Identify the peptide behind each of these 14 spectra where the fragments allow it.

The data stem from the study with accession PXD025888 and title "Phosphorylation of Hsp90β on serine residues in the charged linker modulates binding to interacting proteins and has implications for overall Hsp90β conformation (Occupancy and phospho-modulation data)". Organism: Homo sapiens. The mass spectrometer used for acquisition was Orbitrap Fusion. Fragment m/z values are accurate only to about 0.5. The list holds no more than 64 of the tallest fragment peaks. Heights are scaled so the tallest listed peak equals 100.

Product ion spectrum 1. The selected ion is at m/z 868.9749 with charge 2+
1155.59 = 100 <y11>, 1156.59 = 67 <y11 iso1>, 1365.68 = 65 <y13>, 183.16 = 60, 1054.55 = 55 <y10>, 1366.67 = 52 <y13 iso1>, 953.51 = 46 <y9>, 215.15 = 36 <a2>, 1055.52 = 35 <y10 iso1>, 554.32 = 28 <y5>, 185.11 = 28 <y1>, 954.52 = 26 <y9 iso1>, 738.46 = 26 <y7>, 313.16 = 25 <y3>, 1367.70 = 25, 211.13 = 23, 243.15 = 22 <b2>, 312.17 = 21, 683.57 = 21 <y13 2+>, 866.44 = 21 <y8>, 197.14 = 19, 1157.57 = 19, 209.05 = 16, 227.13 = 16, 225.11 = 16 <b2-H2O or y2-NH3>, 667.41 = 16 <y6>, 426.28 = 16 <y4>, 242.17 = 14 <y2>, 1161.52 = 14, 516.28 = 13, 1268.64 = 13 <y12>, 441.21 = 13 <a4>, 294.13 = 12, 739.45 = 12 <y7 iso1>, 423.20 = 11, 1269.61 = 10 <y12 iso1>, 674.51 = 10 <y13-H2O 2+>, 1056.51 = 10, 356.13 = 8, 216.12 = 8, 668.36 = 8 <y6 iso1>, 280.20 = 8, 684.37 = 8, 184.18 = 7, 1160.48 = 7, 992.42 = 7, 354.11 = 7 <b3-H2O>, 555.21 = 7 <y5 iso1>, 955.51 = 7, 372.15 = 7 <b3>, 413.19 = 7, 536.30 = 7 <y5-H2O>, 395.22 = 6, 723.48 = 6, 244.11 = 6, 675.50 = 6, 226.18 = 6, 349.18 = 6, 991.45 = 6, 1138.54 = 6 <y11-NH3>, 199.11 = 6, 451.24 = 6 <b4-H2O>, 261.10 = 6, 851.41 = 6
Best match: ELEPITTSQALQIAGR(+10), 0.99

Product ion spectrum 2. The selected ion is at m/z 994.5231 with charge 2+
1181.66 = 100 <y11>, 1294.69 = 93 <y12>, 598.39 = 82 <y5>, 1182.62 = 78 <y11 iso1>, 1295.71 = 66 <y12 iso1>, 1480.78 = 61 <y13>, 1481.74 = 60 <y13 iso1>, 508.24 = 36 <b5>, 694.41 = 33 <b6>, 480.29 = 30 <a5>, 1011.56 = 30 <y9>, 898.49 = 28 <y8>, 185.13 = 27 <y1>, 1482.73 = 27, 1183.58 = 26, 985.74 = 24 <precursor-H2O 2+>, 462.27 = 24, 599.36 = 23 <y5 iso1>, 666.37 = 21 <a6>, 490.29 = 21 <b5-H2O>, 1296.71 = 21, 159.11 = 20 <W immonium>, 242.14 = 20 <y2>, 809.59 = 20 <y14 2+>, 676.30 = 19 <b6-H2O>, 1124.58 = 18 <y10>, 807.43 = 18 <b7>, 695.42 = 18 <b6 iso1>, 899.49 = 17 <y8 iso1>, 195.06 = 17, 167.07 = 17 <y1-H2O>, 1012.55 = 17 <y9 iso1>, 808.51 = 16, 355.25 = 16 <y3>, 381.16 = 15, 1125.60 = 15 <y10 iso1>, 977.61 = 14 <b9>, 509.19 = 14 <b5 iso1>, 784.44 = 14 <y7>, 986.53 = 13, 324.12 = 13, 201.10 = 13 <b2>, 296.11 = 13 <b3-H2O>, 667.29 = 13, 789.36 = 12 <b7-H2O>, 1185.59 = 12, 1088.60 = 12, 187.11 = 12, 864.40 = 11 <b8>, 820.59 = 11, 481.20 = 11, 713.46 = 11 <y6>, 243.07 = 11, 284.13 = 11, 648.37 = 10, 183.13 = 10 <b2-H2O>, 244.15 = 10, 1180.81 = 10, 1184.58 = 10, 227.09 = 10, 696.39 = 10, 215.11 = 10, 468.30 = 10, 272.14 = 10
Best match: EALGHWLGLLNADGWIGR(+10), 0.99

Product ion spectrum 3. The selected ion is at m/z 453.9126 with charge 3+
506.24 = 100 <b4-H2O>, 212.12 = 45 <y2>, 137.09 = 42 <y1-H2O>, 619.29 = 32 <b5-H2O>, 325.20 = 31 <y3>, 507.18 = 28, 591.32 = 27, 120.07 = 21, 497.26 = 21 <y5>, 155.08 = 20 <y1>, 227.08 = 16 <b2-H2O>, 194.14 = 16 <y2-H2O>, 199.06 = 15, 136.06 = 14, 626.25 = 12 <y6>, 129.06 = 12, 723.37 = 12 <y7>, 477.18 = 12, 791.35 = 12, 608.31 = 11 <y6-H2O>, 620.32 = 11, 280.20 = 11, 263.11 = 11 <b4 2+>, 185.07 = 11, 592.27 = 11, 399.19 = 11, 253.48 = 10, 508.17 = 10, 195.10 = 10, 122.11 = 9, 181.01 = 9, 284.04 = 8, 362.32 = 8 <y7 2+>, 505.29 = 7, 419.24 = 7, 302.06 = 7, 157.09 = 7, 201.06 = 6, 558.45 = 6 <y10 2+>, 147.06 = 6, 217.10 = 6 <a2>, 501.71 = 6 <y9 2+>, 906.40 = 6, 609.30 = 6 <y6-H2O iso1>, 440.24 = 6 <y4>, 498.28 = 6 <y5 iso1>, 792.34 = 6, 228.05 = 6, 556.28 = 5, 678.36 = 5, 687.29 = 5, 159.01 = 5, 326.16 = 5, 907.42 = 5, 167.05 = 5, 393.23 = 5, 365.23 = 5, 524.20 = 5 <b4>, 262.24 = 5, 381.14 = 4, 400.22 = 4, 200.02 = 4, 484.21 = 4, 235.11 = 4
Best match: EDLR(+10)LPEGDLGK(+8), 0.99

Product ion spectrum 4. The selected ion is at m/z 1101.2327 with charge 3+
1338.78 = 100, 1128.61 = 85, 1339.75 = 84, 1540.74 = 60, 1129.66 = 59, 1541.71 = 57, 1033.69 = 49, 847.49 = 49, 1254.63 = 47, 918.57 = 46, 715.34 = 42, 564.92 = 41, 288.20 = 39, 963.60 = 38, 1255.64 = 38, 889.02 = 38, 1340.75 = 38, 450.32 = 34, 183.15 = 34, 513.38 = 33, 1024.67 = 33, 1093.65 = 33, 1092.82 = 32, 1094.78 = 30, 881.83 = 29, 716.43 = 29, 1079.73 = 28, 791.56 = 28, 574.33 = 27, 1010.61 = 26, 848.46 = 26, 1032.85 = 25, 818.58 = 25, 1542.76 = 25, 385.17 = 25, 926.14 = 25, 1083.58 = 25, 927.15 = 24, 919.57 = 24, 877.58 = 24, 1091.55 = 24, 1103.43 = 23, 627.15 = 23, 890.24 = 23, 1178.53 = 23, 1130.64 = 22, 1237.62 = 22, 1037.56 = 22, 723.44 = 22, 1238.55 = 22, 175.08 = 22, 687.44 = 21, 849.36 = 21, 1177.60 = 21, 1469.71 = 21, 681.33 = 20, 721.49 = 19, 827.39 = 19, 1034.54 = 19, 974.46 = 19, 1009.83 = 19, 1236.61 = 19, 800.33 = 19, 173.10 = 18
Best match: unknown

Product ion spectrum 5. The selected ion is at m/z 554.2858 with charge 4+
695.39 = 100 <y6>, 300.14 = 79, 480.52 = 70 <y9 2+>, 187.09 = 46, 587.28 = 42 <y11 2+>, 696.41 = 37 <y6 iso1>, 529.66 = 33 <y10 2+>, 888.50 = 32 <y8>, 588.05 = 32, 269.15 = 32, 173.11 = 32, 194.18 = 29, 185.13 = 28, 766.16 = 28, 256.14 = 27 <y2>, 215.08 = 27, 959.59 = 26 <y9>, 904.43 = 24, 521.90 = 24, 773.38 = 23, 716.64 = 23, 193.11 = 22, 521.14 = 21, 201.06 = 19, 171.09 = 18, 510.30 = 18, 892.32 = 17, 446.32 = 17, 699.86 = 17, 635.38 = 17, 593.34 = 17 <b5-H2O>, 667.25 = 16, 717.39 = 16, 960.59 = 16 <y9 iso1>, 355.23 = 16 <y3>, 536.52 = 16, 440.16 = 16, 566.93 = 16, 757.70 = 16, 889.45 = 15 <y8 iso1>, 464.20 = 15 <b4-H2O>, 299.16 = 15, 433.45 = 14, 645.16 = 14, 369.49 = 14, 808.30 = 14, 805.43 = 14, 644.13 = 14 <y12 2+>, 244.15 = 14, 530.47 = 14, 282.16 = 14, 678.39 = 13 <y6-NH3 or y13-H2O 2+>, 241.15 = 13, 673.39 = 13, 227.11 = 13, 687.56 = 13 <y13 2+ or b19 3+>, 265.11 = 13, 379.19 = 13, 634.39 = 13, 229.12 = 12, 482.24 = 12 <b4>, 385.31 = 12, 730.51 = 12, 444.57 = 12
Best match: ESK(+8)EEETSIDVAGK(+8)PNEVTK(+8), 0.99

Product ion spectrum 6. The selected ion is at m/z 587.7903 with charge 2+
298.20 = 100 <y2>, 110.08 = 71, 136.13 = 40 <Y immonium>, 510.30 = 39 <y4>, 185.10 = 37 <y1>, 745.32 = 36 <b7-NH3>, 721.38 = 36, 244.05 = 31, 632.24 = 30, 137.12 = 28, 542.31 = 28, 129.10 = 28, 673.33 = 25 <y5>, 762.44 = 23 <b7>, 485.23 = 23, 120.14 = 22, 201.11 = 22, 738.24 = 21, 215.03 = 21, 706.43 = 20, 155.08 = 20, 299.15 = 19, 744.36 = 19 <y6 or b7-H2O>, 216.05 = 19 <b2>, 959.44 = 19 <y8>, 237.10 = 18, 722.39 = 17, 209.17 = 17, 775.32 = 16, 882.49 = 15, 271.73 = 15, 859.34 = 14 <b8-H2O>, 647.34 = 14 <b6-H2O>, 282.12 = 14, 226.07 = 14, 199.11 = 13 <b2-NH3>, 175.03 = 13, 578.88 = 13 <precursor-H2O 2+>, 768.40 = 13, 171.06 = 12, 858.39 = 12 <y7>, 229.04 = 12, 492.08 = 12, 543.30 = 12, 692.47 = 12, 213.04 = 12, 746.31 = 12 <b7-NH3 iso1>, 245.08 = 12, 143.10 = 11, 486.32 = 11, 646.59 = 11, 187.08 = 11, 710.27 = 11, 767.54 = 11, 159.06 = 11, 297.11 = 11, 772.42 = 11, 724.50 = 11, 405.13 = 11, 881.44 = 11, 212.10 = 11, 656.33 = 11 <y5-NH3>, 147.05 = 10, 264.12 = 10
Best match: QSTNAYPDLR(+10), 0.99

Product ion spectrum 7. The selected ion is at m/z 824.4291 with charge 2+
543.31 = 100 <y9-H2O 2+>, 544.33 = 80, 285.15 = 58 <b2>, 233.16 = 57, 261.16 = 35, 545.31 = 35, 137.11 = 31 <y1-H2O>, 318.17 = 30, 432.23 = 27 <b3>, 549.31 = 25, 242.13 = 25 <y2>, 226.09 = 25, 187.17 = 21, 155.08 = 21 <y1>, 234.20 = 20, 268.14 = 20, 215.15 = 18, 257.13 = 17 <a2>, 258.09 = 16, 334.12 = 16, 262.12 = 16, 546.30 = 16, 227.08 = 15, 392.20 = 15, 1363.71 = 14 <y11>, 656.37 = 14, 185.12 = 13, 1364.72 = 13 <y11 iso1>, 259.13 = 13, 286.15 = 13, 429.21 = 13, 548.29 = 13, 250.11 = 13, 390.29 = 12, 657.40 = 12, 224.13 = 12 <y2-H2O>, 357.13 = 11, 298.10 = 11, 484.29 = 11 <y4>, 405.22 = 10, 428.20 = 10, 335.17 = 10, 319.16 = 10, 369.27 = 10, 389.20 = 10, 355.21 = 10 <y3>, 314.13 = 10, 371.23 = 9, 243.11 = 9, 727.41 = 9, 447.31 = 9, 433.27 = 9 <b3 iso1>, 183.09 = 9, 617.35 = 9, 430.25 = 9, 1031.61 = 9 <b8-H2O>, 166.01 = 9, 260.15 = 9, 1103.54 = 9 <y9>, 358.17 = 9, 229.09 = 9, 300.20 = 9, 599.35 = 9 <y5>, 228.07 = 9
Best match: FHFIDIYLDELSK(+8), 0.99

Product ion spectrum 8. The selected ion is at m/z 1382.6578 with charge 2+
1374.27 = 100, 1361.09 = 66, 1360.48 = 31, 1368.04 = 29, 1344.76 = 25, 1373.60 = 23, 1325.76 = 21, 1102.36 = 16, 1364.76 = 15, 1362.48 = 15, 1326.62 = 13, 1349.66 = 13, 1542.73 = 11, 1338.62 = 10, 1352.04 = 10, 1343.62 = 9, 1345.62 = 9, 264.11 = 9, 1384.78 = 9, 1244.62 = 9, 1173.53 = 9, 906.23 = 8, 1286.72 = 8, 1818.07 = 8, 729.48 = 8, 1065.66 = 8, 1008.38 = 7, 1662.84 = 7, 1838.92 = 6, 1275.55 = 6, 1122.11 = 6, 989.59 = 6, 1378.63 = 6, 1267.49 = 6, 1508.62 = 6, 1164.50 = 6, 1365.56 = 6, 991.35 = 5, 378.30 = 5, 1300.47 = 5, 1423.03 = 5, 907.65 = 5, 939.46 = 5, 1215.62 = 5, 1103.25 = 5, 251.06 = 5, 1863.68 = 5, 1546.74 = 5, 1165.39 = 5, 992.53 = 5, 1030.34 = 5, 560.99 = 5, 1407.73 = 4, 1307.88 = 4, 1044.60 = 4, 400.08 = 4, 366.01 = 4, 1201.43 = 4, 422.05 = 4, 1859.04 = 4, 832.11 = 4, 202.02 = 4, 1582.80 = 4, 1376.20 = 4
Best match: none found

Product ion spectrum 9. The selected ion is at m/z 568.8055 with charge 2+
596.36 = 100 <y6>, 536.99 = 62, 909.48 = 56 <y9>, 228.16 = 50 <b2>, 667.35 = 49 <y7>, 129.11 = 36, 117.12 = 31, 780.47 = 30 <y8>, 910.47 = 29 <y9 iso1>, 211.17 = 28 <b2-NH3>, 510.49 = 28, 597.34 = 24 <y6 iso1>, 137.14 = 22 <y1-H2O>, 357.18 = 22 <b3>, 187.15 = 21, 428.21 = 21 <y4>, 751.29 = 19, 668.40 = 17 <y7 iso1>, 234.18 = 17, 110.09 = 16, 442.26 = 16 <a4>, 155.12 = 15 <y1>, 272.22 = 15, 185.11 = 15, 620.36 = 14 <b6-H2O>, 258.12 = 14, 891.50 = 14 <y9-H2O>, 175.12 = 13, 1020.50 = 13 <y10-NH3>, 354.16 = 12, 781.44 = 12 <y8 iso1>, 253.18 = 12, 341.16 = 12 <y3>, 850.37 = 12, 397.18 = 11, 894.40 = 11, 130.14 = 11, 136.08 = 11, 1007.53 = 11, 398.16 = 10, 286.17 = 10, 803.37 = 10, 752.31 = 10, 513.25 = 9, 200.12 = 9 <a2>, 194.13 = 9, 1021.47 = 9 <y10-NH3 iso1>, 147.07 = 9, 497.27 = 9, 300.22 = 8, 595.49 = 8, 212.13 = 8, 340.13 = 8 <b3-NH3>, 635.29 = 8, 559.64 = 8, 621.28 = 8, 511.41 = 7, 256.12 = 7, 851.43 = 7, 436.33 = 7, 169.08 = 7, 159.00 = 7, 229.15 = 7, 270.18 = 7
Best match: VQELAPASGEK(+8), 0.98

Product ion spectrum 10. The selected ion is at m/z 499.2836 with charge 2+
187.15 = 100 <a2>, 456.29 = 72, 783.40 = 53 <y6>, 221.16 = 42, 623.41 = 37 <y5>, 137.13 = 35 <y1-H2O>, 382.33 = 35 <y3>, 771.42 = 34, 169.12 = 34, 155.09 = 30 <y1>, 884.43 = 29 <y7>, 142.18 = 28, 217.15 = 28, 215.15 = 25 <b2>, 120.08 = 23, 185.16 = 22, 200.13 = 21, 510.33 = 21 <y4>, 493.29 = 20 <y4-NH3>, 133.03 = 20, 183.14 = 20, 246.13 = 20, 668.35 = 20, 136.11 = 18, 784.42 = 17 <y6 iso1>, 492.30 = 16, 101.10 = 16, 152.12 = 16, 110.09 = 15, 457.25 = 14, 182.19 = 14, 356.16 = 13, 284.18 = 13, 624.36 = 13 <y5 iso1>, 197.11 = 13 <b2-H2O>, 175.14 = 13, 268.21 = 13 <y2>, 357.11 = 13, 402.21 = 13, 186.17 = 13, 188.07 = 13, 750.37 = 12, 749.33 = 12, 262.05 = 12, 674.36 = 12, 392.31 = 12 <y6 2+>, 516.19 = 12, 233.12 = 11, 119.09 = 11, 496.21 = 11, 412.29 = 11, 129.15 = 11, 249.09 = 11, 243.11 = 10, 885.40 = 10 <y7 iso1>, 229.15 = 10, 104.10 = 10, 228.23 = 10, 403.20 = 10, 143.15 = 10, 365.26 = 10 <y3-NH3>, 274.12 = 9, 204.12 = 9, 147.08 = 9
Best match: LTC(cam)LQNLK(+8), 0.99

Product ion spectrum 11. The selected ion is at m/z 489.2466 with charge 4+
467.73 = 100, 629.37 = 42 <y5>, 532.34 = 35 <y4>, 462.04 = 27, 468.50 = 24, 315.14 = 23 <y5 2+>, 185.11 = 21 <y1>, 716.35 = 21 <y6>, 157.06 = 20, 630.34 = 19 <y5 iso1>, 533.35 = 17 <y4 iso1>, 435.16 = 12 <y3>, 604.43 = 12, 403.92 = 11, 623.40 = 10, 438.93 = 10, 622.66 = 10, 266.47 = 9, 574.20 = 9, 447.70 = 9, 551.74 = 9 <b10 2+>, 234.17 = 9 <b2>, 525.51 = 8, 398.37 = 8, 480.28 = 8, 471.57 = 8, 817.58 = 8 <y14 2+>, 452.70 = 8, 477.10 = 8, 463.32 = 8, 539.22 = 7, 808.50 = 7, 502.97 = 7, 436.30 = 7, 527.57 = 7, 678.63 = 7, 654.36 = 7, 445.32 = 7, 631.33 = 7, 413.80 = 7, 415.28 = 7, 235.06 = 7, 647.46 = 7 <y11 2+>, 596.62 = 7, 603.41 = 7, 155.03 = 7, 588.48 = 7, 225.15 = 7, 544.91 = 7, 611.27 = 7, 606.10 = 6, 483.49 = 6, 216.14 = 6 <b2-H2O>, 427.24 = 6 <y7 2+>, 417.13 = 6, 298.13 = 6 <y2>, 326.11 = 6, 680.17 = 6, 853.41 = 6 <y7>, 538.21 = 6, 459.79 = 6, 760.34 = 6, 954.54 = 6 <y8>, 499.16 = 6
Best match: K(+8)PSPQDSHDTHSPPHLR(+10), 0.99

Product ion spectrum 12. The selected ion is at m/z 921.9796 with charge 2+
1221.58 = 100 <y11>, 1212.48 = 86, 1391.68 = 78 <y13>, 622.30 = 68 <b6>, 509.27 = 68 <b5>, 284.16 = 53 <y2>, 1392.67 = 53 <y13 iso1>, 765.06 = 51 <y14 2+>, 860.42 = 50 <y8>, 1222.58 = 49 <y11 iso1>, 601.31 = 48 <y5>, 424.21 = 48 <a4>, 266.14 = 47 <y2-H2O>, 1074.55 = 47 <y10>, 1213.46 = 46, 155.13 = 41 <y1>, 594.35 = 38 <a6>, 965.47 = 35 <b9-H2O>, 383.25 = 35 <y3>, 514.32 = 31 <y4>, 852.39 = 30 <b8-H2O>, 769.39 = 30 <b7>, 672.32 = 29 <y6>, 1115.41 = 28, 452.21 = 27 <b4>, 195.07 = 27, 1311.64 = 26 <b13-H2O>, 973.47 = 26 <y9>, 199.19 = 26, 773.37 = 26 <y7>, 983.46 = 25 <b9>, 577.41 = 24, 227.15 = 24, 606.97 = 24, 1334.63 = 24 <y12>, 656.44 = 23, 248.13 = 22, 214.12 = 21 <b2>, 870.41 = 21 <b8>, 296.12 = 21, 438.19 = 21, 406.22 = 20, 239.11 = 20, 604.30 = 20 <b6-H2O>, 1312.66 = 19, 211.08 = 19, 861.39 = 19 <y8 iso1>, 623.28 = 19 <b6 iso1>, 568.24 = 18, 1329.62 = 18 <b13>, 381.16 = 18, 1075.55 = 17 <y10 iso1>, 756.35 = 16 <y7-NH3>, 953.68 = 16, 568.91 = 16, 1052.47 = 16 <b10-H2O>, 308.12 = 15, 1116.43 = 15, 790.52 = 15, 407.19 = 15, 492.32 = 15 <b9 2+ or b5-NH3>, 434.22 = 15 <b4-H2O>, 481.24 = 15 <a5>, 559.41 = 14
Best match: VNTHGIFTISTASMVEK(+8), 0.99

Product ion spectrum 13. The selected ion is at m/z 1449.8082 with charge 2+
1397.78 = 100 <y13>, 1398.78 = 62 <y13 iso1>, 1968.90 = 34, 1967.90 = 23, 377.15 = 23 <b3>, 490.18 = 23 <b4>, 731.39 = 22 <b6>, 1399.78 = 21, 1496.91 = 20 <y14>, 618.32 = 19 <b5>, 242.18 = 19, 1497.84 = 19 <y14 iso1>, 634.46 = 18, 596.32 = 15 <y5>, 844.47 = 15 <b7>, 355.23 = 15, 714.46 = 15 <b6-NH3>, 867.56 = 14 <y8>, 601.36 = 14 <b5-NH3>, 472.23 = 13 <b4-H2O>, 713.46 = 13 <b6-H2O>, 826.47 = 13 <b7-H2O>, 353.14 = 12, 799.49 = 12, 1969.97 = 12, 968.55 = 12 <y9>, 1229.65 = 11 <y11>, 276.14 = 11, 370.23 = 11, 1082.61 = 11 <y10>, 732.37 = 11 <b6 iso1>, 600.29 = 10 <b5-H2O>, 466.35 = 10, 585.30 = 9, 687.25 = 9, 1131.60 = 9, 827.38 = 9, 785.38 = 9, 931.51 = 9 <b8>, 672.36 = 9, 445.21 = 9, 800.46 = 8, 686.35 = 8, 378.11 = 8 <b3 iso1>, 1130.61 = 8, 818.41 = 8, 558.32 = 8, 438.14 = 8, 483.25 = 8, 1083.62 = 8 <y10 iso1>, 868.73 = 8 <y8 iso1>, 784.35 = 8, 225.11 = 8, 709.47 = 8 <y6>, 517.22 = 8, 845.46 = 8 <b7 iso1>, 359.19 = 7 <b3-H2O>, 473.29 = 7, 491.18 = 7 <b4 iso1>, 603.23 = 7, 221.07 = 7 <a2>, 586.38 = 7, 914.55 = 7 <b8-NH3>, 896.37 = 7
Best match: TFQLQLLSPSSSIVPAFNTGTITQVIK(+8), 0.99

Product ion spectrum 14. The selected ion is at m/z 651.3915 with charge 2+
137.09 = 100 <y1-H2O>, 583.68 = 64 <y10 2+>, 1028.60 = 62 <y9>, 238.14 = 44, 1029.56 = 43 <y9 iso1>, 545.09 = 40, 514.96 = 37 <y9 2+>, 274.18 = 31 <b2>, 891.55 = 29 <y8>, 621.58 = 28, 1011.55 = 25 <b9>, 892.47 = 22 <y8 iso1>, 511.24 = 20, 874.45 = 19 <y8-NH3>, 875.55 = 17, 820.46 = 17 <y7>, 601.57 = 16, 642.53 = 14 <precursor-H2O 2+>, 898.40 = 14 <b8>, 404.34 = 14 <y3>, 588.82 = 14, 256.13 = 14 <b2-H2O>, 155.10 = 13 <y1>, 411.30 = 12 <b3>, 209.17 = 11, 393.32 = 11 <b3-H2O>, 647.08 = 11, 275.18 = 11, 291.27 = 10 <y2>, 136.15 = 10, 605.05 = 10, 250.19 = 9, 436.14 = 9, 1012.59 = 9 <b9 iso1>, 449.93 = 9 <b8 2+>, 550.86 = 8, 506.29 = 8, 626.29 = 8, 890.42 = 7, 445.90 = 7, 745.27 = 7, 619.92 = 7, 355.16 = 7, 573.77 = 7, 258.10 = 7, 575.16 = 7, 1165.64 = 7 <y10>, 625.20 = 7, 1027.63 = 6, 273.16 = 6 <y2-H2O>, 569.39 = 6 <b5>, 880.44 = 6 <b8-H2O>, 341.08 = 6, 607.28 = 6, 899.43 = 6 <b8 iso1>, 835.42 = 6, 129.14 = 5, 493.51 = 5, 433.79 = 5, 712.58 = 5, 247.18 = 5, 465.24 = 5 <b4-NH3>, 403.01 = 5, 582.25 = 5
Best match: K(+8)HHASISELK(+8)K(+8), 0.99